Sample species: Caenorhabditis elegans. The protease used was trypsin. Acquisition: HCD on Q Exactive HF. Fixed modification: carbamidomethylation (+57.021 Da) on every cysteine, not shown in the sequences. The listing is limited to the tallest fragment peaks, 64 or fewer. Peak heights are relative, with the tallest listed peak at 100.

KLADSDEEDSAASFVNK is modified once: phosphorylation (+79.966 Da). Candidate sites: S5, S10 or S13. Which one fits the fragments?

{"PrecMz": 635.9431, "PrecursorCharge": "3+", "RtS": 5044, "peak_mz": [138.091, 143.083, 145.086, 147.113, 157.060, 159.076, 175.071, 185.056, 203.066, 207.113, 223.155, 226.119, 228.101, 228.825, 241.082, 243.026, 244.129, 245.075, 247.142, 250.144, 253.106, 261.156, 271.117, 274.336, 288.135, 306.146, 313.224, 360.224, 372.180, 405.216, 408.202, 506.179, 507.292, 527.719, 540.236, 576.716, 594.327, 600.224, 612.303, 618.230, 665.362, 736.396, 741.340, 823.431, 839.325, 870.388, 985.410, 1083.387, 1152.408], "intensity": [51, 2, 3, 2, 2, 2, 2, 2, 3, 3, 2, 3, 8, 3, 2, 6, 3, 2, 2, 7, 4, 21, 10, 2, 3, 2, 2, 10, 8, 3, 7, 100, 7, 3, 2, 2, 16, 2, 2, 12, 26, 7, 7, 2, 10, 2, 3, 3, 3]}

The modified residue is S5: KLADS[+79.9663]DEEDSAASFVNK. Checked against y8 at 823.431, b7 at 839.325 and b9 at 1083.387: S5 fits, no fit for S10. Ion evidence (y5 at 594.327, y6 at 665.362 and b7 at 839.325) fits S5, not S13.

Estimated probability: 0.99
Ion assignments:
665.36 y6
261.16 y2
594.33 y5
839.33 b7
360.22 y3
736.40 y7
507.29 y4
741.34 b7-H3PO4
1083.39 b9
244.13 y2-NH3
985.41 b9-H3PO4
288.14 internal-ASF-H2O
405.22 internal-ASFV
1152.41 b10-H2O
870.39 b8-H3PO4
147.11 y1
612.30 b6-H3PO4
313.22 b3
306.15 internal-ASF
823.43 y8